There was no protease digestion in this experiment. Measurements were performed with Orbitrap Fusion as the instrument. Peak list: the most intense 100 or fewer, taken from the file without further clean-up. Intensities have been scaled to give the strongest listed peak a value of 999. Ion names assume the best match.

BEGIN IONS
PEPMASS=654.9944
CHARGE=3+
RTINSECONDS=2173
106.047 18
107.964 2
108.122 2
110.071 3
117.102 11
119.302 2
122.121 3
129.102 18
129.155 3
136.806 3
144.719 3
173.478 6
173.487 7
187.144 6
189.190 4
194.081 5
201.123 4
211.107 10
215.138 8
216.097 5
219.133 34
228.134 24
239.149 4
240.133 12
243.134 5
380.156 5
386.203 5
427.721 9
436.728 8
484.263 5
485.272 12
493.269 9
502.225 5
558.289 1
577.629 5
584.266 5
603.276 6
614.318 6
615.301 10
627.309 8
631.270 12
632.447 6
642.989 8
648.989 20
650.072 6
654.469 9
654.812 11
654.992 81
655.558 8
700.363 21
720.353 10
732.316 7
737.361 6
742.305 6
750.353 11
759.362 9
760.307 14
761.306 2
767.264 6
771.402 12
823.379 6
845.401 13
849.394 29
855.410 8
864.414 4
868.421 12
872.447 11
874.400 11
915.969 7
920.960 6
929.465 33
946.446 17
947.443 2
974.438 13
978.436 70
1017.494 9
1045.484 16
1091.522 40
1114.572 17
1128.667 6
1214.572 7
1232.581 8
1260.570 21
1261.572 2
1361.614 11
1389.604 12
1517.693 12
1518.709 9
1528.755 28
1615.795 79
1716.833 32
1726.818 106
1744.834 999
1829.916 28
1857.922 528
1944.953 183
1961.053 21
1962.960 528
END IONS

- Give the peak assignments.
  int(TL-CO) = 187.144 | y(2)-H2O = 201.123 | b(2)-NH3 = 211.107 | int(TL) = 215.138 | int(SQ) = 216.097 | y(2) = 219.133 | b(2) = 228.134 | int(LE) = 243.134 | b(7)++ = 386.203 | b(8)-H2O++ = 427.721 | b(8)++ = 436.728 | b(9)-H2O++ = 484.263 | b(4) = 485.272 | b(9)++ = 493.269 | int(ERES) = 502.225 | prec-H2O+++ = 648.989 | prec+++ = 654.992 | b(6) = 700.363 | y(6) = 720.353 | b(7) = 771.402 | y(7) = 849.394 | b(8)-NH3 = 855.410 | b(15)-NH3++ = 864.414 | y(15)++ = 868.421 | b(8) = 872.447 | b(16)++ = 929.465 | y(8) = 978.436 | y(9) = 1091.522 | b(10) = 1114.572 | b(13) = 1528.755 | b(14) = 1615.795 | a(15) = 1716.833 | b(15)-H2O = 1726.818 | b(15) = 1744.834 | a(16) = 1829.916 | b(16) = 1857.922 | prec = 1962.960

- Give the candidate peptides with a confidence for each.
    VQKESQATLEERESELS, confident

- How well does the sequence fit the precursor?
  The theoretical value, m/z 654.9920, yields a relative error of +3.7 ppm.

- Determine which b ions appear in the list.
  b2, b4, b6, b7, b8, b9, b10, b13, b14, b15 and b16.

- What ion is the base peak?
  Ion b(15) is the peak at m/z 1744.834: the first 15 residues (VQKESQATLEERESE), charge 1+.

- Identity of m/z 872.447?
  Identity of m/z 872.447: b(8) - the first 8 residues (VQKESQAT), charge 1+.